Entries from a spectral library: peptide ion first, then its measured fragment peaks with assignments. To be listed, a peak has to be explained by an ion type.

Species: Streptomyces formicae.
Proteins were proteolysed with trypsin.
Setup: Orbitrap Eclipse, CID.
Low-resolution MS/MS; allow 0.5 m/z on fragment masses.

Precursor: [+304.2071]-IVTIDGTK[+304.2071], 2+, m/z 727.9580
390.25 | 0.11 a(1)
418.25 | 0.46 b(1)
451.34 | 0.15 y(1)
517.33 | 0.29 b(2)
600.31 | 0.06 b(3)-H2O
609.42 | 1.00 y(3)
610.31 | 0.05 y(3) iso1
618.40 | 0.19 b(3)
706.51 | 0.04 y(4)-H2O
713.54 | 0.09 b(4)-H2O
719.01 | 0.35 precursor-H2O(2+)
837.41 | 0.09 y(5)
846.56 | 0.80 b(5)
847.50 | 0.11 b(5) iso1
903.52 | 0.07 b(6)
938.52 | 0.35 y(6)
1004.55 | 0.08 b(7)
1037.63 | 0.73 y(7)
1038.58 | 0.08 y(7) iso1
Confidence: very strong

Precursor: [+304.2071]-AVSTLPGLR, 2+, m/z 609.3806
376.25 | 0.28 b(1)
425.23 | 0.31 y(4)-NH3
442.26 | 0.15 y(4)
475.36 | 0.17 b(2)
600.47 | 1.00 precursor-H2O(2+)
638.39 | 0.05 y(6)-H2O
645.51 | 0.06 b(4)-H2O
656.58 | 0.05 y(6)
663.46 | 0.11 b(4)
743.48 | 0.23 y(7)
758.53 | 0.17 b(5)-H2O
776.53 | 0.57 b(5)
842.54 | 0.35 y(8)
930.56 | 0.07 b(7)
1043.63 | 0.17 b(8)
Confidence: very strong

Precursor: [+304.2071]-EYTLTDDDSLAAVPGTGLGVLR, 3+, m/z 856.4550
435.23 | 0.03 y(9)(2+)
444.23 | 0.02 y(4)
614.42 | 0.02 y(6)
720.39 | 0.13 b(10)-H2O(2+)
764.89 | 0.44 b(11)(2+)
800.39 | 0.71 b(12)(2+)
811.44 | 0.05 b(4)
812.36 | 0.02 b(4) iso1
869.52 | 1.00 y(9)
870.52 | 0.65 y(9) iso1
912.50 | 0.04 b(5)
968.62 | 0.13 y(10)
969.58 | 0.10 y(10) iso1
1039.63 | 0.08 y(11)
1040.55 | 0.06 y(11) iso1
1110.76 | 0.06 y(12)
1257.63 | 0.04 b(8)
1326.56 | 0.04 b(9)-H2O
1327.62 | 0.03 b(9)-H2O iso1
1344.59 | 0.03 b(9)
1698.90 | 0.02 b(13)
Confidence: very strong

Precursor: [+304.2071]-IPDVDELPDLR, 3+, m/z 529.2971
250.66 | 0.04 y(4)(2+)
288.26 | 0.04 y(2)
307.17 | 0.02 y(5)(2+)
365.28 | 0.09 b(4)(2+)
418.31 | 0.22 b(1)
419.22 | 0.02 b(1) iso1
422.74 | 0.13 b(5)(2+)
429.16 | 0.07 y(7)(2+)
487.24 | 0.51 b(6)(2+)
500.30 | 1.00 y(4)
501.26 | 0.19 y(4) iso1
543.77 | 0.29 b(7)(2+)
584.94 | 0.03 y(10)(2+)
613.34 | 0.15 y(5)
614.33 | 0.04 y(5) iso1
630.31 | 0.12 b(3)
631.24 | 0.02 b(3) iso1
729.47 | 0.19 b(4)
730.48 | 0.04 b(4) iso1
742.44 | 0.07 y(6)
743.41 | 0.02 y(6) iso1
844.46 | 0.05 b(5)
845.46 | 0.01 b(5) iso1
857.39 | 0.07 y(7)
858.43 | 0.03 y(7) iso1
973.55 | 0.22 b(6)
974.51 | 0.07 b(6) iso1
1086.63 | 0.01 b(7)
Confidence: very strong

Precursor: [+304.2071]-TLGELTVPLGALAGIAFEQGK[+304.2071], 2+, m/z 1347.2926
508.30 | 0.07 y(2)
519.36 | 0.04 b(2)
636.46 | 0.06 y(3)
705.44 | 0.16 b(4)
706.43 | 0.06 b(4) iso1
765.43 | 0.07 y(4)
818.51 | 0.18 b(5)
819.51 | 0.08 b(5) iso1
901.58 | 0.23 b(6)-H2O
912.51 | 0.12 y(5)
913.48 | 0.06 y(5) iso1
919.55 | 0.32 b(6)
920.54 | 0.21 b(6) iso1
983.54 | 0.28 y(6)
984.57 | 0.20 y(6) iso1
990.66 | 0.06 a(7)
1000.62 | 0.69 b(7)-H2O
1001.60 | 0.51 b(7)-H2O iso1
1018.61 | 0.67 b(7)
1019.63 | 0.46 b(7) iso1
1096.61 | 0.04 y(7)
1097.54 | 0.04 b(8)-H2O
1153.66 | 0.22 y(8)
1154.64 | 0.19 y(8) iso1
1224.66 | 0.15 y(9)
1228.75 | 0.06 b(9)
1408.78 | 0.04 y(11)
1465.86 | 0.14 y(12)
1466.83 | 0.15 y(12) iso1
1469.86 | 0.07 b(12)
1540.94 | 0.09 b(13)
1597.93 | 0.04 b(14)
1657.93 | 0.03 y(14)-H2O
1658.94 | 0.08 y(14)-NH3
1659.95 | 0.04 y(14)-NH3 iso1
1676.02 | 1.00 y(14)
1710.99 | 0.10 b(15)
1775.04 | 0.07 y(15)
1876.07 | 0.06 y(16)
Confidence: very strong